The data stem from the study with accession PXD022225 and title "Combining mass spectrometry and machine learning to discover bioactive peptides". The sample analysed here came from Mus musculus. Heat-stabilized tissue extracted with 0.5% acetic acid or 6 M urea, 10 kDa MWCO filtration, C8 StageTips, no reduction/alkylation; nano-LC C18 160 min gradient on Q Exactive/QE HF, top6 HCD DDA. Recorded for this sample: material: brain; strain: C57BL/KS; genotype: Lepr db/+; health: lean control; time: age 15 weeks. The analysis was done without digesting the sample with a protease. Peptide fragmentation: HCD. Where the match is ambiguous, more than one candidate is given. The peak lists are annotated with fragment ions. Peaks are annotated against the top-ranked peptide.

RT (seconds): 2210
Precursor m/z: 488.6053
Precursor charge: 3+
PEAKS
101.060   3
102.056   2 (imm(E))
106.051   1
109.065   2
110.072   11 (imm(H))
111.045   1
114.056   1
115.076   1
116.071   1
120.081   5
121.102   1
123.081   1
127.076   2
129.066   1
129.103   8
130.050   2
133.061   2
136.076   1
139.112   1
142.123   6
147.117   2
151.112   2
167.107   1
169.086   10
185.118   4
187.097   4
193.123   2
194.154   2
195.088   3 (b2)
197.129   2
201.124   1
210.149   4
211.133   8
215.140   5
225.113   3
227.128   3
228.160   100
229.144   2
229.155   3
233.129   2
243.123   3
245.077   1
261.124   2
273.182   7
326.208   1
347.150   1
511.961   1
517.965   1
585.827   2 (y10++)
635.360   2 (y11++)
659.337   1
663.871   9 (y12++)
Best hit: HGVMEQLGIARPR, probable
Protein: Neuroendocrine protein 7B2 (Scg5, P12961)
Location: 45-57
Taxon: Mus musculus
Measured neutral mass: 1462.794 Da
Stretches of unproven order: M4-R13